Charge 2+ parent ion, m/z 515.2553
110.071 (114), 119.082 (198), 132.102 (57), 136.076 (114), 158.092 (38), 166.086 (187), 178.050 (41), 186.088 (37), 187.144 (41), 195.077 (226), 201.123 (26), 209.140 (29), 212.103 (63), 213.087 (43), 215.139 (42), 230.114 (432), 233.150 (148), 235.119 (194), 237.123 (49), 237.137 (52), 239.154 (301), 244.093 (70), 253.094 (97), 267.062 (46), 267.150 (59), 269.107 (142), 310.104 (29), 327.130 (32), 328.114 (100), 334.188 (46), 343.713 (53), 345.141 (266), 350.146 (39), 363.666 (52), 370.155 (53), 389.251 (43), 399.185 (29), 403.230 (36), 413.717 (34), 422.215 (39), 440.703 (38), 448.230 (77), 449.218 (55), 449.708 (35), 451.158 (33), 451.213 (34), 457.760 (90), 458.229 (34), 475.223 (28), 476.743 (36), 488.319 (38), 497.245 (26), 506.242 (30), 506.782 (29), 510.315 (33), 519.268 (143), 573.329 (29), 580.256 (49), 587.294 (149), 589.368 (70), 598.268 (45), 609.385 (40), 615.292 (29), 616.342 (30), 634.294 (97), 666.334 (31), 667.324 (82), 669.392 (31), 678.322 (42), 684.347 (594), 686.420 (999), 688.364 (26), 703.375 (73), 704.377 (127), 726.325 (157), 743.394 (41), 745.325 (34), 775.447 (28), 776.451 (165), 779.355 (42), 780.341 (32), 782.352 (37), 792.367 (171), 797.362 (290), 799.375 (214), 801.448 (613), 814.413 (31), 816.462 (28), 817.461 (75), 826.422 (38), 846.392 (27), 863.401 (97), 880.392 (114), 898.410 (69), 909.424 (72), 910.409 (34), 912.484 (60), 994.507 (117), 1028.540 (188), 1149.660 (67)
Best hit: MHTVEQATL (firm)
Mods: none | Formula: C43H72N12O15S | Calculated mass: 1028.4961 Da | Share of listed intensity explained: 16% | Bond coverage: 6 of 8 | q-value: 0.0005 | Protein match: Adhesion G protein-coupled receptor L4 (ADGRL4, Q9HBW9) | Measured neutral mass: 1028.496 Da | Order not shown by the fragments: M1-H2, V4-E5
Identified fragments:
- b7, 797.362
- b6, 726.325
- y2, 233.150
- b2, 269.107
- H immonium, 110.071
- b8-H2O, 880.392
- b8, 898.410
- y1, 132.102
- b3, 370.155
- b6++, 363.666
- b5-H2O, 580.256
- b5, 598.268
- b7-H2O, 779.355
- y2-H2O, 215.139
- y7-H2O, 743.394
- b8-H2O++, 440.703
- b8++, 449.708
- b4-H2O, 451.213
- b7-NH3, 780.341
- b7++, 399.185
Probably co-isolated: TQDPHVNAF (2+), giving y1 166.086, b2 230.114, y2 237.123, b3 345.141, y5 587.294, b6 678.322, y6 684.347, b7 792.367, y7 799.375, b8 863.401

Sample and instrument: The sample was prepared from Homo sapiens. Recorded for this sample: material: primary tumor tissue (colon); clinical group: colorectal adenocarcinoma; extract: HLA class I peptides (W6/32 immunoprecipitation). Enzyme field: none; sample not digested. MS instrument: Orbitrap Ascend.